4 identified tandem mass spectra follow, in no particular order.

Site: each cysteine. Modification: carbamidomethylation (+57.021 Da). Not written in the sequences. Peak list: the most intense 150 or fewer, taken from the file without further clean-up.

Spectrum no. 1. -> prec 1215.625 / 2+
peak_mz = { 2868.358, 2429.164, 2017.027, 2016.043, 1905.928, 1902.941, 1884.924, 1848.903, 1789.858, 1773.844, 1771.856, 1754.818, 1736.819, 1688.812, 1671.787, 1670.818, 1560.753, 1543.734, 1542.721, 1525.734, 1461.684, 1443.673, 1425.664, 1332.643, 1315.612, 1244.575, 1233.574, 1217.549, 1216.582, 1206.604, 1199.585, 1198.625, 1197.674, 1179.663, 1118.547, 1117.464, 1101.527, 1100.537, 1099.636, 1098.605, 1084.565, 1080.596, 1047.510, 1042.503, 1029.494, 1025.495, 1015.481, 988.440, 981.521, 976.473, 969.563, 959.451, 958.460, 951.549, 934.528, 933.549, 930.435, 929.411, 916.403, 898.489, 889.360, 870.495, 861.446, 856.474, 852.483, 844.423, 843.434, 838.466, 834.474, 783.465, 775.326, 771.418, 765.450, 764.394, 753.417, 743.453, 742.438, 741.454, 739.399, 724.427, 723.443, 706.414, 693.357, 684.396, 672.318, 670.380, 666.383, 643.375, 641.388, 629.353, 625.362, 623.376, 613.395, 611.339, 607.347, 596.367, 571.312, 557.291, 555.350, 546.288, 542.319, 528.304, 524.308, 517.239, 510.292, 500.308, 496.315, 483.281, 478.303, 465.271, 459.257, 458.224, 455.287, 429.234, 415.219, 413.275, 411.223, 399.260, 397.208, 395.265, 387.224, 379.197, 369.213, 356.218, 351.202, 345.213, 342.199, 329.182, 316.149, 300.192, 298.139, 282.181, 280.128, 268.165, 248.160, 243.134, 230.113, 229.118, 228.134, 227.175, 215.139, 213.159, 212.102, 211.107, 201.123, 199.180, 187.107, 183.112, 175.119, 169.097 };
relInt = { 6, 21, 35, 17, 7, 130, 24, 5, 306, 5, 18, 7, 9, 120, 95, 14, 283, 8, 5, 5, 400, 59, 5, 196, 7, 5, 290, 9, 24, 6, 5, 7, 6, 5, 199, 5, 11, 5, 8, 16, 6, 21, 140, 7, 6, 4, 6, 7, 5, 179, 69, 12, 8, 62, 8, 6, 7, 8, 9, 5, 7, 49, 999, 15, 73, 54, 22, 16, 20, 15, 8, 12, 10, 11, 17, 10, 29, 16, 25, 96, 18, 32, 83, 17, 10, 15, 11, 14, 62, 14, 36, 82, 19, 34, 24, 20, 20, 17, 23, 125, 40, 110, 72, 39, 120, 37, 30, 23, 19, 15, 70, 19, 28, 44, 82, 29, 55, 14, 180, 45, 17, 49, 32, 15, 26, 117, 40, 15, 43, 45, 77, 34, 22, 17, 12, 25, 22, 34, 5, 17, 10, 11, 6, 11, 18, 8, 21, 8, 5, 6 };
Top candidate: EVSVLLTQVEVDAADPAFSNPTK, probability 0.99
Mods: none
Elemental formula: C107H172N26O38
Precursor neutral mass: 2429.235 Da
Assignments:
169.097 → int(PA)
187.107 → int(VS)
199.180 → int(LL-CO)
201.123 → a2
211.107 → b2-H2O
212.102 → int(NP)
213.159 → int(VL)
215.139 → int(LT)
227.175 → int(LL)
228.134 → int(QV)
229.118 → b2
230.113 → int(TQ)
248.160 → y2
282.181 → int(SVL-H2O)
298.139 → b3-H2O
300.192 → int(SVL)
316.149 → b3
329.182 → int(TQV)
345.213 → y3
387.224 → a4
397.208 → b4-H2O
399.260 → int(VSVL)
413.275 → int(SVLL)
415.219 → b4
458.224 → int(TQVE)
459.257 → y4
500.308 → a5
510.292 → b5-H2O
517.239 → int(PAFSN)
528.304 → b5
546.288 → y5
613.395 → a6
623.376 → b6-H2O
641.388 → b6
693.357 → y6
724.427 → b7-H2O
742.438 → b7
764.394 → y7
843.434 → y8-H2O
844.423 → y8-NH3
852.483 → b8-H2O
861.446 → y8
870.495 → b8
951.549 → b9-H2O
958.460 → y9-H2O
959.451 → y9-NH3
969.563 → b9
976.473 → y9
1029.494 → y10-H2O
1047.510 → y10
1080.596 → b10-H2O
1098.605 → b10
1100.537 → y11-H2O
1101.527 → y11-NH3
1118.547 → y11
1179.663 → b11-H2O
1197.674 → b11
1233.574 → y12
1315.612 → y13-NH3
1332.643 → y13
1443.673 → y14-H2O
1461.684 → y14
1543.734 → y15-NH3
1560.753 → y15
1671.787 → y16-NH3
1688.812 → y16
1771.856 → y17-H2O
1789.858 → y17
1902.941 → y18
2016.043 → y19

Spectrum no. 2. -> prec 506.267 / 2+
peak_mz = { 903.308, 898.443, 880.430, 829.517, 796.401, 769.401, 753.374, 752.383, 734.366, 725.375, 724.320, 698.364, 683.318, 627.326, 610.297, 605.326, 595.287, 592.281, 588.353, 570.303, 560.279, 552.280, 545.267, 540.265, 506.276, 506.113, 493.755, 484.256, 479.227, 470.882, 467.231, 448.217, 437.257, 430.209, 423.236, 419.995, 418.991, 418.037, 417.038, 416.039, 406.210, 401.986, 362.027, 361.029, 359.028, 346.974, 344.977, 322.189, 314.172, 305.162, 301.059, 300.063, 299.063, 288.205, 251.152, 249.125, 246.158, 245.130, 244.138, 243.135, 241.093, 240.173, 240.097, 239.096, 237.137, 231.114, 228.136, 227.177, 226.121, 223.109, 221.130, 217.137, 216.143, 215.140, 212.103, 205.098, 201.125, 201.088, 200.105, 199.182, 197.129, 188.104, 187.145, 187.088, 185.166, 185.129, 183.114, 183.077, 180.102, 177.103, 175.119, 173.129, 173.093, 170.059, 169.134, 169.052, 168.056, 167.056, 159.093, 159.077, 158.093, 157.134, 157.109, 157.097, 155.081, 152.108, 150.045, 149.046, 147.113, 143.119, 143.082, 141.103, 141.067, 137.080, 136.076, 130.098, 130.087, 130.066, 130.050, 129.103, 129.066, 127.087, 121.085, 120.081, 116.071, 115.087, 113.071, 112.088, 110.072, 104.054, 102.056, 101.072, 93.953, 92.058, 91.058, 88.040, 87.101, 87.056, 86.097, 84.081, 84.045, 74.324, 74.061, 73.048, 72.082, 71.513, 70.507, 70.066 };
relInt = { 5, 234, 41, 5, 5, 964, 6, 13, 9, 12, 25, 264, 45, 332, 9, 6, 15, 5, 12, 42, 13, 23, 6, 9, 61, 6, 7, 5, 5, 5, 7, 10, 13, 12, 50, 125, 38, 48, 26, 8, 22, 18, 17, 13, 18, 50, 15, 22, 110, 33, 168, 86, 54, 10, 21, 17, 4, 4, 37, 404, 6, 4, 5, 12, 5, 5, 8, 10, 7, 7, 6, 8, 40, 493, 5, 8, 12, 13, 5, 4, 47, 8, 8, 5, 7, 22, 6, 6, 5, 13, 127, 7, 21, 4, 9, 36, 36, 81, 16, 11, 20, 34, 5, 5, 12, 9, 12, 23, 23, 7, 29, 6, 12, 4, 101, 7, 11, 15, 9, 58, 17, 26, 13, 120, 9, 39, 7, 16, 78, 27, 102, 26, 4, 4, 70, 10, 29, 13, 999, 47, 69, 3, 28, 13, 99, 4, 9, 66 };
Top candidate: LEAAGFTFR, probability 0.99
Mods: none
Elemental formula: C47H70N12O13
Precursor neutral mass: 1010.519 Da
Assignments:
74.061 → immonium T
84.045 → immonium E-H2O
86.097 → immonium L/I
87.101 → immonium L/I iso1
101.072 → int(AG-CO)
102.056 → immonium E
112.088 → immonium R-NH3
115.087 → int(AA-CO)
120.081 → immonium F
121.085 → immonium F iso1
129.066 → int(AG)
143.082 → int(AA)
157.109 → y1-H2O
158.093 → y1-NH3
173.093 → int(EA-CO)
175.119 → y1
177.103 → int(GF-CO)
183.077 → int(EA-H2O)
200.105 → int(AAG)
201.088 → int(EA)
205.098 → int(GF)
215.140 → a2
216.143 → a2 iso1
221.130 → int(FT-CO)
231.114 → int(FT-H2O)
243.135 → b2
244.138 → b2 iso1
249.125 → int(FT)
305.162 → y2-NH3
314.172 → b3
322.189 → y2
406.210 → y3-NH3
423.236 → y3
570.303 → y4
610.297 → y5-NH3
627.326 → y5
698.364 → y6
769.401 → y7
880.430 → y8-H2O
898.443 → y8

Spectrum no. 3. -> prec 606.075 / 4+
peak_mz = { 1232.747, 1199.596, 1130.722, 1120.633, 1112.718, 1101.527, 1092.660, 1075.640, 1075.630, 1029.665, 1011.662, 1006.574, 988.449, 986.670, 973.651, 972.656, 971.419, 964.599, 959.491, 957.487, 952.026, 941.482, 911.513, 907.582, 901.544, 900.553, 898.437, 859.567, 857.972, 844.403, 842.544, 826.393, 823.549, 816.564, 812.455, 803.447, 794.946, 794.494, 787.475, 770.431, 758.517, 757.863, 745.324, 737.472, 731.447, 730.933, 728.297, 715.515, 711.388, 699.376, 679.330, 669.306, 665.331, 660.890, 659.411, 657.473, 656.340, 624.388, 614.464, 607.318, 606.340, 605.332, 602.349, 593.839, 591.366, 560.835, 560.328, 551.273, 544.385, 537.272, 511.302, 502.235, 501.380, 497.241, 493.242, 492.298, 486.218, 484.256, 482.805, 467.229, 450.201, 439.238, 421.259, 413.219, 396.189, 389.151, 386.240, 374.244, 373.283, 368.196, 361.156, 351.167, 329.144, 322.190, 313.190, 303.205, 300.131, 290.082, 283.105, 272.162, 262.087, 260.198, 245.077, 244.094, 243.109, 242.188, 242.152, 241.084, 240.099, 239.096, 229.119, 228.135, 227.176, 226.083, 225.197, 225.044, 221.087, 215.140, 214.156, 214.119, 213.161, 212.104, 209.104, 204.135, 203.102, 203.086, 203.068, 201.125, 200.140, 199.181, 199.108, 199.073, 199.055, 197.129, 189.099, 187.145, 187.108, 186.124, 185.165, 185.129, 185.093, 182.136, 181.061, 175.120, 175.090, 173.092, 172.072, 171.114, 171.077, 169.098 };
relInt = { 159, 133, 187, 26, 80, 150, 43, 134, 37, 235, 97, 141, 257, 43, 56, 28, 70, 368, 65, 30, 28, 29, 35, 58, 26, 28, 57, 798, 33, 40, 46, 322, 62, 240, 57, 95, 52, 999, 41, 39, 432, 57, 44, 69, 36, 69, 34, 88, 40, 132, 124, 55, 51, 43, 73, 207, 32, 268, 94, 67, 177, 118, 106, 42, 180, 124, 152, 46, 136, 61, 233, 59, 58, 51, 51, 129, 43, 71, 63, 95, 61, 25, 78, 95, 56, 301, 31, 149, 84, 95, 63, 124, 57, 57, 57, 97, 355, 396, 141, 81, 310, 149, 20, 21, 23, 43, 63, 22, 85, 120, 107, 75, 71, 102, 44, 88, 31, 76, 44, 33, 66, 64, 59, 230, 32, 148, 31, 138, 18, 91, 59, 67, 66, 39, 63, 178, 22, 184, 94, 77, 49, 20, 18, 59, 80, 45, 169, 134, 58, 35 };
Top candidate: CEVLNEKDIVEQGLGLLHAVGK, probability 0.99
Mods: only the fixed ones
Elemental formula: C105H177N29O34S
From protein: Leucyl aminopeptidase family protein (HWQ14_11430, A0A7H8UKQ6)
Species: Enterobacter cloacae
Precursor neutral mass: 2420.271 Da
Assignments:
186.124 → y2-H2O
187.108 → y2-NH3
204.135 → y2
228.135 → int(GLG)
262.087 → a2
290.082 → b2
303.205 → y3
322.190 → int(LHA)
361.156 → a3
374.244 → y4
389.151 → b3
421.259 → int(GLLH)
482.805 → y10 2+
486.218 → b8-NH3 2+
502.235 → b4
511.302 → y5
551.273 → b9 2+
602.349 → y12-H2O 2+
624.388 → y6
660.890 → y13 2+
665.331 → b11 2+
728.297 → b6-NH3
737.472 → y7
745.324 → b6
757.863 → b13 2+
794.494 → y8
907.582 → y9
952.026 → y18-NH3 2+
964.599 → y10
971.419 → b8-NH3
988.449 → b8
1075.640 → y11-NH3
1092.660 → y11
1101.527 → b9

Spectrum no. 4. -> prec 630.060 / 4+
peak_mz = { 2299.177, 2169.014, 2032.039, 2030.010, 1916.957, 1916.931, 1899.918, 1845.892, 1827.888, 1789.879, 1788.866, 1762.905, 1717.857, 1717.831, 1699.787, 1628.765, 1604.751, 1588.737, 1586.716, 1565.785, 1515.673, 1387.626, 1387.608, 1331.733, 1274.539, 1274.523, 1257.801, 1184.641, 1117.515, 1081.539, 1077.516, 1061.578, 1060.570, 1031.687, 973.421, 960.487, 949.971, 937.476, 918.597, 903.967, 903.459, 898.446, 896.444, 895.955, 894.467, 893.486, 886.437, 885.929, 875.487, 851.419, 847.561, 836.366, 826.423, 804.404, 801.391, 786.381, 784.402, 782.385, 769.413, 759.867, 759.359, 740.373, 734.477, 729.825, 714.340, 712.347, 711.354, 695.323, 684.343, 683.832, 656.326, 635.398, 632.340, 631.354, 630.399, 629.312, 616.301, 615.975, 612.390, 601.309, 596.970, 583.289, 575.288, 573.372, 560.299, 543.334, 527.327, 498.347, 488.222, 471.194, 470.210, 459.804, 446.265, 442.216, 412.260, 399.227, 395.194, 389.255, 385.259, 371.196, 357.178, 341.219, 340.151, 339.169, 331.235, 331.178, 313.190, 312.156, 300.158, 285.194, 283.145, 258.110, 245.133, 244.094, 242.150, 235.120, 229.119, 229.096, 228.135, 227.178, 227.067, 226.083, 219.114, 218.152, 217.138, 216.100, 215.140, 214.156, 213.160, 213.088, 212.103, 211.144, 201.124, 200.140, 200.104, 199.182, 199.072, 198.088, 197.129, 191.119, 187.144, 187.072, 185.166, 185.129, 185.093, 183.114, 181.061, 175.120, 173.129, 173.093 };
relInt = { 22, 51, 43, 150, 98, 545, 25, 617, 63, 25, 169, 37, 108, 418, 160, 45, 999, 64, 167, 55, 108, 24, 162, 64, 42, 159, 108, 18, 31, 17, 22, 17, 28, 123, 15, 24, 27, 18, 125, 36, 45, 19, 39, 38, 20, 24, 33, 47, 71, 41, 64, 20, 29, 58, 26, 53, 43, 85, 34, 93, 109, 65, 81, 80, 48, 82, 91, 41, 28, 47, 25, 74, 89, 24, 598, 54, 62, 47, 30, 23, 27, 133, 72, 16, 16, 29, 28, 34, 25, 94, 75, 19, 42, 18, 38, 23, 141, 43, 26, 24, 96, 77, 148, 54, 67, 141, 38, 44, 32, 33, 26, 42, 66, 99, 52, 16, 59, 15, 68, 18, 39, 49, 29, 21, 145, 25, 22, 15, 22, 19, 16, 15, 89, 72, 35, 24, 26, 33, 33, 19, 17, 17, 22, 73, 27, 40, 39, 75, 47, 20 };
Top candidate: QDLMLAGAISGNRYEEHWDLAK, probability 0.99
Mods: none
Elemental formula: C110H169N31O35S
Precursor neutral mass: 2516.211 Da
Assignments:
185.129 → int(LA)
200.104 → int(AGA)
200.140 → y2-H2O
201.124 → y2-NH3
216.100 → a2
217.138 → int(LM-CO)
218.152 → y2
226.083 → b2-H2O
227.067 → b2-NH3
229.119 → int(DL)
242.150 → int(LAG)
244.094 → b2
245.133 → int(LM)
300.158 → int(DLA)
313.190 → int(LAGA)
331.235 → y3
339.169 → b3-H2O
340.151 → b3-NH3
357.178 → b3
446.265 → y4
470.210 → b4-H2O
471.194 → b4-NH3
488.222 → b4
583.289 → b5-H2O
601.309 → b5
615.975 → y16 3+
632.340 → y5
711.354 → b7-H2O
759.359 → y12 2+
759.867 → y12 2+ iso1
782.385 → b8-H2O
801.391 → b15-H2O 2+
885.929 → y15-H2O 2+
886.437 → y15-H2O 2+ iso1
898.446 → y7
949.971 → y17-H2O 2+
1604.751 → y13
1717.831 → y14
1788.866 → y15
1789.879 → y15 iso1
1827.888 → y16-H2O
1845.892 → y16
1899.918 → y17-NH3
1916.931 → y17
2030.010 → y18

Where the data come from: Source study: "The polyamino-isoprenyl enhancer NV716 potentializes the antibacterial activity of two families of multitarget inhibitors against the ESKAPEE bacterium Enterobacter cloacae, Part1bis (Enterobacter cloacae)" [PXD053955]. Sample from Enterobacter cloacae. Protease: trypsin. Mass spectrometer used: Q Exactive Plus. Note that fragments of known charge are reported as if singly charged.